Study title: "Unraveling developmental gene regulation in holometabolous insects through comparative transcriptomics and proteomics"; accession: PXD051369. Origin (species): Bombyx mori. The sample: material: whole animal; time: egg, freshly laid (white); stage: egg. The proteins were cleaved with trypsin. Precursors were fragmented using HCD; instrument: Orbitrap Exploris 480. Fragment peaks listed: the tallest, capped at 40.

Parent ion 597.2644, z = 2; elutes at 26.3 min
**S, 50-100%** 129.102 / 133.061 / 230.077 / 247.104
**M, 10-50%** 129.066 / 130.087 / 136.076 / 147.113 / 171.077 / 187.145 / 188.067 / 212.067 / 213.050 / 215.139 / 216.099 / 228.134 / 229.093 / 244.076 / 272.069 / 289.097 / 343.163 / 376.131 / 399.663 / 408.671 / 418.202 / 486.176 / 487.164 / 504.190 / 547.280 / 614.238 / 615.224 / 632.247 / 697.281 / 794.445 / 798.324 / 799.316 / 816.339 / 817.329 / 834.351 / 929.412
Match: QC(cam)SQQTTLNN
Certainty: near certain, 99%
Formula: C45H76N16O20S; Calculated mass: 1192.5143 Da; Precursor mass error: -0.0 ppm; Intensity explained: 58%; Cleavages seen: 7 of 9; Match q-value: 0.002; Measured neutral mass: 1192.514 Da; Stretches of unproven order: Q1-C2
Ion assignments: 133.061 y1; 247.104 y2; 230.077 y2-NH3; 272.069 b2-NH3; 228.134 LN internal; 504.190 b4; 187.145 TL-CO internal; 816.339 b7-H2O; 289.097 b2; 343.163 y3-NH3; 376.131 b3; 486.176 b4-H2O; 632.247 b5; 615.224 b5-NH3; 229.093 y2-H2O; 487.164 b4-NH3; 216.099 SQ internal; 834.351 b7; 215.139 TL internal; 929.412 b8-H2O; 614.238 b5-H2O